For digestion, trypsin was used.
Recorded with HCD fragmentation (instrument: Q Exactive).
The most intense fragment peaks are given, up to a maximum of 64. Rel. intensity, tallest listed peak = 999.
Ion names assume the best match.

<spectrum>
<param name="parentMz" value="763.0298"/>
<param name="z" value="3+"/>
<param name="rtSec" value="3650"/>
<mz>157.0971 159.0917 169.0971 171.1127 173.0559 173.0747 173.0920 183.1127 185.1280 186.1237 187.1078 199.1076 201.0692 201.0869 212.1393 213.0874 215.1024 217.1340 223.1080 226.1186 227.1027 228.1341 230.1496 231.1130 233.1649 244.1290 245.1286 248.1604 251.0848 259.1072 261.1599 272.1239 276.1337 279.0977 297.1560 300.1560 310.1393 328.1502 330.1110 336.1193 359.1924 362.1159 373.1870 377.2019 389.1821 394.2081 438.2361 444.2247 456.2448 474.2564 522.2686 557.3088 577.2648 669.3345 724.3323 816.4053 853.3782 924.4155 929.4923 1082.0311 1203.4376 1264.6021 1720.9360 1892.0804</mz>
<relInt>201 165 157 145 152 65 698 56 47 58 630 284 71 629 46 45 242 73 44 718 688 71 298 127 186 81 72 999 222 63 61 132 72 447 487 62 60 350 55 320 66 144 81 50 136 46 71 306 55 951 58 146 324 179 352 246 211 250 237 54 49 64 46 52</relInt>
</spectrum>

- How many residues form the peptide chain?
  The peptide is 20 residues long.

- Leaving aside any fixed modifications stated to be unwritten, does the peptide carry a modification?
  No.

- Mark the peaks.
  217.1340	a2
228.1341	internal-GVA
230.1496	y2-H2O
245.1286	b2
248.1604	y2
272.1239	internal-DGV
297.1560	internal-QPA
300.1560	internal-VAE
310.1393	internal-PET-H2O
328.1502	internal-PET
330.1110	internal-CPE
336.1193	internal-YDG
359.1924	y3-H2O
373.1870	b3
377.2019	y3
394.2081	internal-PQPA
444.2247	internal-PAQF
456.2448	y4-H2O
474.2564	y4
522.2686	internal-PQPAQ
557.3088	internal-PAQFI
577.2648	y5
669.3345	b6
724.3323	y6
816.4053	b7
853.3782	y7
924.4155	y8
929.4923	b8
1264.6021	b11

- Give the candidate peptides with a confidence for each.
  FPQPAQFIYDGVAEFCPETK [0.99]

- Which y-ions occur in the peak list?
  y2, y3, y4, y5, y6, y7 and y8.